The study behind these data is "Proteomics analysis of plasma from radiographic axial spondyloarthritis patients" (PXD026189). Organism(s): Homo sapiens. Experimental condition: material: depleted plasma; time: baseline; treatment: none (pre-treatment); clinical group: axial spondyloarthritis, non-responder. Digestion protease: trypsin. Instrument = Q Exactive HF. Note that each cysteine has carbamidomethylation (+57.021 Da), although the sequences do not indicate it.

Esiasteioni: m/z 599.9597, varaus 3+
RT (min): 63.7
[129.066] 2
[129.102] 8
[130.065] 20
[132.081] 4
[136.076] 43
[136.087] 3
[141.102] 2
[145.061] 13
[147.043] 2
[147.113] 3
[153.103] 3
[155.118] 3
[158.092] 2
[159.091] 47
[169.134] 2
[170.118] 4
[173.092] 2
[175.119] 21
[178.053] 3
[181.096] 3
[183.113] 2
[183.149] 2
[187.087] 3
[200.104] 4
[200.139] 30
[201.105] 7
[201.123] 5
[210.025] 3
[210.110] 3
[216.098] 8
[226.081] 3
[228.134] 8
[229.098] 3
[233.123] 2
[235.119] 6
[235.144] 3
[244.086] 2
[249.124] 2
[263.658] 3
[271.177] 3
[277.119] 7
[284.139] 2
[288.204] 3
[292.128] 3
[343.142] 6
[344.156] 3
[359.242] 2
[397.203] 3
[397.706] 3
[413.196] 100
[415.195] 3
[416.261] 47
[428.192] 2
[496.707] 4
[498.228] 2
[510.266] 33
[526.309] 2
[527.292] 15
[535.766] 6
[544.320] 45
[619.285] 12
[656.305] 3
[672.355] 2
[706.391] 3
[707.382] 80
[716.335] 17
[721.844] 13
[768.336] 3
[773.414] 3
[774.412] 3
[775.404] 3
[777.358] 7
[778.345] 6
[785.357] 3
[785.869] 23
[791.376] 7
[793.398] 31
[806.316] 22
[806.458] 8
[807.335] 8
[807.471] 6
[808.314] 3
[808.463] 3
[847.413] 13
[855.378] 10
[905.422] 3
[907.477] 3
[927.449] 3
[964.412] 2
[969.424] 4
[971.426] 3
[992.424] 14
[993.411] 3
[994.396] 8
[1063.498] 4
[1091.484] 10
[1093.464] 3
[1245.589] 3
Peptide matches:
1. NLQNNAEWVYQGAIR + a sodium ion in place of a proton (+21.982 Da) (site open): fairly confident
Protein: Apolipoprotein B-100 (APOB, P04114) | Taxon: Homo sapiens | Measured neutral mass: 1796.857 Da
Assignments:
ion	m/z
internal-GA	129.066
immonium Y	136.076
y1-17	158.092
immonium W	159.091
y1	175.119
a2	200.139
b2	228.134
y2-17	271.177
y2	288.204
internal-YQ	292.128
y3	359.242
y4	416.261
internal-QNNA	428.192
y5-17	527.292
y5	544.320
y11-17^2	656.305
y6	707.382
y12^2	721.844
y13-17^2	777.358
y13^2	785.869
y7	806.458
b8	992.424
a9	1063.498
b9	1091.484